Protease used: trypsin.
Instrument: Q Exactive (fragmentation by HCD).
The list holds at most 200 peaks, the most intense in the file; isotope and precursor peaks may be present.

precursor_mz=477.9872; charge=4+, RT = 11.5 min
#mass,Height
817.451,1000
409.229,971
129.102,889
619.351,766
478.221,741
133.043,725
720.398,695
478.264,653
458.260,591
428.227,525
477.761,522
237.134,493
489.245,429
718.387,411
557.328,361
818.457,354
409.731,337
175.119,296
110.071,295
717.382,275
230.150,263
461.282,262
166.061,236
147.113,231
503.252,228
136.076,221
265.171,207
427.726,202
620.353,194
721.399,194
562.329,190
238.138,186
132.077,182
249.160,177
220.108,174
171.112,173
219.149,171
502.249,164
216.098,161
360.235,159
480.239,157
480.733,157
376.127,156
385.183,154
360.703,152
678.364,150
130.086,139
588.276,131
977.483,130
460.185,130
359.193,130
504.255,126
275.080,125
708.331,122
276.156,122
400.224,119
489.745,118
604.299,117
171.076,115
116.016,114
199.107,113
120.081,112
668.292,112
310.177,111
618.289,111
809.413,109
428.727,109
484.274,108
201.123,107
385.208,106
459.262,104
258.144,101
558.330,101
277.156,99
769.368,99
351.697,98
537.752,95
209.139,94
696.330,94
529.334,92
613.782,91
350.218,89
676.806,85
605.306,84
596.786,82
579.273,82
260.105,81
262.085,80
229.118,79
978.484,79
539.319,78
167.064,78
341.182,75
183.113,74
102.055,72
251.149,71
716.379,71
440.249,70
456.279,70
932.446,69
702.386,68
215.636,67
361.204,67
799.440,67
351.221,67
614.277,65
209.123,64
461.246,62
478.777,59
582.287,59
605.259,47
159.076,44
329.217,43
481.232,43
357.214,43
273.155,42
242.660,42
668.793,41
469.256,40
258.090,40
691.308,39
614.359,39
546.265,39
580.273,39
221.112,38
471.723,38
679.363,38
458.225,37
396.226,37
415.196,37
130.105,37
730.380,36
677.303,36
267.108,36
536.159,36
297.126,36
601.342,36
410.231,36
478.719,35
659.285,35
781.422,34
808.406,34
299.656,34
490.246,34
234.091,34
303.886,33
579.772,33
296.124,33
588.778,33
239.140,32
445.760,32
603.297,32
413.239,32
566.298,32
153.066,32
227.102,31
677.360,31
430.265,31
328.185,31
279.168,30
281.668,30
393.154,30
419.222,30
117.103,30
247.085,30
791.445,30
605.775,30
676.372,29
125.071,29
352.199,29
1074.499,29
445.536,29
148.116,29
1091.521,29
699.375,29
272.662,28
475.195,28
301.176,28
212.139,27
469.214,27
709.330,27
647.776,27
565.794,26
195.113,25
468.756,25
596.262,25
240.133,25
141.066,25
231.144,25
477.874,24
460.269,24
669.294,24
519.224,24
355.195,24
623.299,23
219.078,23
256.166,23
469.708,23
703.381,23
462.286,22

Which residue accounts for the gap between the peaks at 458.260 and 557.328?
For a gap of 99.068, the match is valine (V), with residue mass 99.068.

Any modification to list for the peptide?
Yes, specifically carbamidomethylation on C6 and carbamidomethylation on C9.

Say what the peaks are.
102.055 -> immonium E, 133.043 -> immonium C(cam), 141.066 -> int(TG-H2O), 159.076 -> int(TG), 171.112 -> int(PT-CO), 175.119 -> y1, 199.107 -> int(PT), 201.123 -> int(EV-CO), 212.139 -> b2-H2O, 216.098 -> int(TN), 229.118 -> int(EV), 230.150 -> b2, 231.144 -> y4 2+, 234.091 -> int(C[Carbamidomethyl]T-CO), 240.133 -> int(KE-H2O), 247.085 -> int(NC[Carbamidomethyl]-CO), 258.090 -> int(C[Carbamidomethyl]P), 258.144 -> int(KE), 260.105 -> int(VC[Carbamidomethyl]), 262.085 -> int(C[Carbamidomethyl]T), 272.662 -> y5-H2O 2+, 273.155 -> y8 3+, 275.080 -> int(NC[Carbamidomethyl]), 279.168 -> b5 2+, 281.668 -> y5 2+, 301.176 -> y6-H2O 2+, 310.177 -> y6 2+, 328.185 -> int(EVV), 341.182 -> b3-H2O, 351.697 -> y7-H2O 2+, 352.199 -> y7-H2O 2+ isotope, 357.214 -> int(KEV), 359.193 -> b3, 360.235 -> y3, 360.703 -> y7 2+, 361.204 -> y7 2+ isotope, 376.127 -> int(C[Carbamidomethyl]TN), 400.224 -> y8-H2O 2+, 409.229 -> y8 2+, 409.731 -> y8 2+ isotope, 410.231 -> y8 2+ 2nd isotope, 430.265 -> a4, 440.249 -> b4-H2O, 456.279 -> int(KEVV), 458.225 -> int(PTGTT), 458.260 -> b4, 459.262 -> b4 isotope, 460.269 -> b4 2nd isotope, 461.282 -> y4, 462.286 -> y4 isotope, 475.195 -> int(VC[Carbamidomethyl]TN), 480.239 -> y9-H2O 2+, 480.733 -> y9-NH3 2+, 481.232 -> y9-NH3 2+ isotope, 489.245 -> y9 2+, 489.745 -> y9 2+ isotope, 490.246 -> y9 2+ 2nd isotope, 529.334 -> a5, 536.159 -> int(C[Carbamidomethyl]TNC[Carbamidomethyl]), 537.752 -> y10-NH3 2+, 539.319 -> b5-H2O, 546.265 -> y10 2+, 557.328 -> b5, 558.330 -> b5 isotope, 562.329 -> y5, 588.276 -> y11-NH3 2+, 588.778 -> y11-NH3 2+ isotope, 596.786 -> y11 2+, 601.342 -> y6-H2O, 603.297 -> y16 3+, 619.351 -> y6, 620.353 -> y6 isotope, 668.292 -> y12-NH3 2+, 668.793 -> y12-NH3 2+ isotope, 669.294 -> y12-NH3 2+ 2nd isotope, 676.806 -> y12 2+, 677.303 -> y12 2+ isotope, 702.386 -> y7-H2O, 720.398 -> y7, 721.399 -> y7 isotope, 799.440 -> y8-H2O, 817.451 -> y8, 818.457 -> y8 isotope, 932.446 -> b8, 977.483 -> y9, 978.484 -> y9 isotope, 1074.499 -> y10-NH3, 1091.521 -> y10

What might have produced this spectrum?
TKEVVC[Carbamidomethyl]TNC[Carbamidomethyl]PTGTTGKR [0.99]
Further peaks fit a co-eluting peptide: VHLTPEEK [z=2] - 147.113 -> y1, 237.134 -> b2, 276.156 -> y2, 350.218 -> b3, 502.249 -> y4, 677.360 -> b6, 716.379 -> y6